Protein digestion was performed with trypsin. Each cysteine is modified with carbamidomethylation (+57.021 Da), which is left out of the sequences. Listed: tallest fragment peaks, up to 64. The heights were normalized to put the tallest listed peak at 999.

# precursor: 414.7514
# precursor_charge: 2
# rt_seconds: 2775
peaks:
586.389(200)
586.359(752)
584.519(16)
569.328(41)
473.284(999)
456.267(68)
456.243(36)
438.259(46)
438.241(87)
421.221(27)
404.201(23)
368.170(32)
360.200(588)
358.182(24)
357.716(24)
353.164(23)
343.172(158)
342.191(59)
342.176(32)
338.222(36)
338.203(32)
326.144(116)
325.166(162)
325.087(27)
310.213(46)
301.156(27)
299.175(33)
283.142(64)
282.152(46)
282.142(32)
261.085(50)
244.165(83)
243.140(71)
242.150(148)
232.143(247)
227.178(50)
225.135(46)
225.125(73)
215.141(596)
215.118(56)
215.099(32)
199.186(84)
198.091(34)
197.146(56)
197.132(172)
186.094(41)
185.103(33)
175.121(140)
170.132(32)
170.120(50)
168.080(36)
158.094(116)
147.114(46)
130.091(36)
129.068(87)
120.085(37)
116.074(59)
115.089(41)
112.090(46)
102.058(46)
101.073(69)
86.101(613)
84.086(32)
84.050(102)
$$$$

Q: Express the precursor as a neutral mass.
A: 827.488 Da, found by subtracting 1.00728 from the m/z and multiplying the difference by 2.

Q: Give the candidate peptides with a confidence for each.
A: EIILQGR, very high

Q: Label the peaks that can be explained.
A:
175.12: y1
232.14: y2
360.20: y3
473.28: y4
586.36: y5
158.09: y1-NH3
215.12: y2-NH3
342.19: y3-H2O
343.17: y3-NH3
225.13: b2-H2O
338.20: b3-H2O
215.14: a2
227.18: int. II
242.15: int. LQ
299.18: int. LQG

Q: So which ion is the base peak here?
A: That's y4 at m/z 473.284, in other words the last 4 residues (LQGR), charge 1+.

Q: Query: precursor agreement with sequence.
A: The calculated m/z equals 414.7505; accordingly, the error equals +2.1 ppm.